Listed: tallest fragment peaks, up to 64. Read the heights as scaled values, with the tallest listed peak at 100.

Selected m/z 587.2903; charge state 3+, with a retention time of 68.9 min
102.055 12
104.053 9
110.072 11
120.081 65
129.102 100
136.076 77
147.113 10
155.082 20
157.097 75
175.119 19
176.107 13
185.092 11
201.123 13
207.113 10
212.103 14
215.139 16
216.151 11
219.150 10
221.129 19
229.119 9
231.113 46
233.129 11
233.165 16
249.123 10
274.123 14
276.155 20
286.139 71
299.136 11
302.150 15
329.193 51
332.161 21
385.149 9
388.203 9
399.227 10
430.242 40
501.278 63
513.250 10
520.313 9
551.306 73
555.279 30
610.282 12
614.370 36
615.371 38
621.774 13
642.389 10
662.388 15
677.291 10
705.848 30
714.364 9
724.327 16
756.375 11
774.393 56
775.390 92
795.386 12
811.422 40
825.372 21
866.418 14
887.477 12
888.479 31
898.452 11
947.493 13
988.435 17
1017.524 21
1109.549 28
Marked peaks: y1 +R = 175.119, y5 = 551.306, y5++ = 276.155, y6 +Y = 714.364, y7 +P = 811.422, y8 +S = 898.452, y10 +PN = 1109.549, y10++ = 555.279, y13++ +PGF = 705.848, y14++ +T = 756.375, b2 +FT = 249.123, b2-H2O = 231.113, b3-H2O = 332.161, a2 = 221.129, int(PNS) = 299.136, int(PGF) = 302.150, int(PGFPN) = 513.250, H immonium = 110.072, F immonium = 120.081, Y immonium = 136.076
Best hit: FTTPGFPNSPYPAHAR, high
Calculated mass: 1758.8478 Da | Precursor error: +0.7 ppm | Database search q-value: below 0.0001 | Source protein: Suppressor of tumorigenicity 14 protein homolog (St14, P56677) | Protein positions: 228-243 | Organism: Mus musculus
Probable co-eluting peptide: GVEIC(cam)IATPGR (2+, m/z 586.81): b2 = 157.097, b3 = 286.139, y3 = 329.193, b4 = 399.227, y4 = 430.242, y5 = 501.278, y7 = 774.393, y8 = 887.477

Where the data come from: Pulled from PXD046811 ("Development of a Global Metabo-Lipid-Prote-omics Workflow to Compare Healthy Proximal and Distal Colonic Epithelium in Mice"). The sample derives from Mus musculus. The sample: genotype: wild type; health: healthy. The proteins were cleaved with trypsin. Fragmentation was carried out by HCD, with Q Exactive HF-X as the instrument.